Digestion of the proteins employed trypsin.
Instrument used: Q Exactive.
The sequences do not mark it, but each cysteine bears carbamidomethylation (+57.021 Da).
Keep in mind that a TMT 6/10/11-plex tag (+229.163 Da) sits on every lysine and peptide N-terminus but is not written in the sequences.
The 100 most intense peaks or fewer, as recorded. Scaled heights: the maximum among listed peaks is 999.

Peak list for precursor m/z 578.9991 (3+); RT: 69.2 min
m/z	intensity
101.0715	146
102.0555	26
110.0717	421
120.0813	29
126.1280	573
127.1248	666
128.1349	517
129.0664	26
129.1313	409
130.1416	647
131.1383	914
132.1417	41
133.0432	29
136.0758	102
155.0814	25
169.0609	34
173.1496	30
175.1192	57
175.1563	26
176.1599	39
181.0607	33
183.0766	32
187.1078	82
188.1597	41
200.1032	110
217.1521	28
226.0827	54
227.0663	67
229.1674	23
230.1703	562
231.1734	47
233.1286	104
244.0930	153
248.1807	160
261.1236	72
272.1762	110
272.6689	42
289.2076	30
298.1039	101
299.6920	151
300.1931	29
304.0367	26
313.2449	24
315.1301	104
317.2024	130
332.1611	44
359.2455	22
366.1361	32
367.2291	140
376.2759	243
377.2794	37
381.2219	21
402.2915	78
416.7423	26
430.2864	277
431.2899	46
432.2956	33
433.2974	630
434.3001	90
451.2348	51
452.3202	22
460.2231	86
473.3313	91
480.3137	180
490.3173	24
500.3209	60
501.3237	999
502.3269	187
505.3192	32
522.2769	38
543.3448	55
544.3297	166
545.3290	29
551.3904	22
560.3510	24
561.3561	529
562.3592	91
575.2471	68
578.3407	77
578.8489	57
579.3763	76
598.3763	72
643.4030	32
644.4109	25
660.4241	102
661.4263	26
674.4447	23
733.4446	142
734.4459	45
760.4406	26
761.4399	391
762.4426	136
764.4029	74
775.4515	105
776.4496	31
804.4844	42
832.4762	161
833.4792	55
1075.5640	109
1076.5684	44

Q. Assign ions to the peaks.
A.
376.28,y1 +K
433.30,y2 +G
217.15,y2 2+
561.36,y3 +Q
660.42,y4 +V
775.45,y5 +D
317.20,b1 +S
430.29,b2 +L
501.32,b3 +A
598.38,b4 +P
761.44,b5 +Y
832.48,b6 +A
1075.56,b8 +QD
359.25,y1-NH3
543.34,y3-H2O
544.33,y3-NH3
272.67,y3-NH3 2+
643.40,y4-NH3
289.21,a1
402.29,a2
473.33,a3
733.44,a5
804.48,a6
200.10,int AQ
233.13,int PY-CO
244.09,int QD
261.12,int PY
315.13,int AQD
332.16,int APY
575.25,int PYAQD
101.07,imm(Q)
136.08,imm(Y)
230.17,whole tag
126.13,tag reporter
127.12,tag reporter
128.13,tag reporter
129.13,tag reporter
130.14,tag reporter
131.14,tag reporter
132.14,tag reporter iso1
231.17,whole tag iso1
377.28,y1 iso1
431.29,b2 iso1
434.30,y2 iso1
502.33,b3 iso1
545.33,y3-NH3 iso1
562.36,y3 iso1
644.41,y4-NH3 iso1
661.43,y4 iso1
734.45,a5 iso1
762.44,b5 iso1
776.45,y5 iso1
833.48,b6 iso1
1076.57,b8 iso1

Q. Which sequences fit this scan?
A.
  SLAPYAQDVQGK, confident